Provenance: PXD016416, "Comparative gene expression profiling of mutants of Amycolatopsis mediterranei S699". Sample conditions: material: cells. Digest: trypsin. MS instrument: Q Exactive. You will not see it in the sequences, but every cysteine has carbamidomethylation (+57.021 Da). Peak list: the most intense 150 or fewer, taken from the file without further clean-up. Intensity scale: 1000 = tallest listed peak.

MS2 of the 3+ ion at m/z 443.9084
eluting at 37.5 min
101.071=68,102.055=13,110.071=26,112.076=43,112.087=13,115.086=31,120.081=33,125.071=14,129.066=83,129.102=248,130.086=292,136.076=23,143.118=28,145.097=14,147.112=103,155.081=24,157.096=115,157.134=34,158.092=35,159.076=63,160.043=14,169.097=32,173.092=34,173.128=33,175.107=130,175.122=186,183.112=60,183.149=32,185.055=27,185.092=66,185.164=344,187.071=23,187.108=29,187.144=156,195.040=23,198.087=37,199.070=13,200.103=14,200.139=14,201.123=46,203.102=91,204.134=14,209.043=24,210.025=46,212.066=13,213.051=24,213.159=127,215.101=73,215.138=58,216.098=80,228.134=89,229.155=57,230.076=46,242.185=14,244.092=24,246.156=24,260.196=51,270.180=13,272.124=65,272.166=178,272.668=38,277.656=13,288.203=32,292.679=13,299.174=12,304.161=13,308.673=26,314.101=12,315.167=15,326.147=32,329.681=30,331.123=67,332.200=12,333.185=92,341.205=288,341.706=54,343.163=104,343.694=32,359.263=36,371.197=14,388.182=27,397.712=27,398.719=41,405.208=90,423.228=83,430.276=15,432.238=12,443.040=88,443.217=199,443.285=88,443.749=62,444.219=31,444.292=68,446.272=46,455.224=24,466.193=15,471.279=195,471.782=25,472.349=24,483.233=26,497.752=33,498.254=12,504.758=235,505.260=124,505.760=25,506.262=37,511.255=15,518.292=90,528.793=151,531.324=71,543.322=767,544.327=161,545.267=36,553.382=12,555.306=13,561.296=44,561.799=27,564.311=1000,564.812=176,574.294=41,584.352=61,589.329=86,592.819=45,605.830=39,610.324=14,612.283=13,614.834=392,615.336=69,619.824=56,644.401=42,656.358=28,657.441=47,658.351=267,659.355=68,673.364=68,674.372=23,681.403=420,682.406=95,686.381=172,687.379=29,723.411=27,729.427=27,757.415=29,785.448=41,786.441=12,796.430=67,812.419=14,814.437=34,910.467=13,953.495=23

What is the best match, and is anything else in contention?
1) TTADRVPALTER	99%

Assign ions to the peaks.
ion	m/z
y2+	304.161
y3+	405.208
y4+	518.292
y5+	589.329
y6+	686.381
y6++	343.694
y7+	785.448
y8++	471.279
y9++	528.793
y10++	564.311
y11++	614.834
b2+	203.102
b5+	545.267
b7++	371.197
b8+	812.419
y1-NH3+	158.092
y3-NH3+	388.182
y10-H2O++	555.306
y11-H2O++	605.830
b2-H2O+	185.092
b8-H2O++	397.712
a2+	175.107
internal-TADR	444.219
immonium E	102.055
immonium R-NH3	112.087
y8++ 13C	471.782
y10++ 13C	564.812
y11++ 13C	615.336
y6+ 13C	687.379

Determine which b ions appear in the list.
b2, b5, b7 and b8.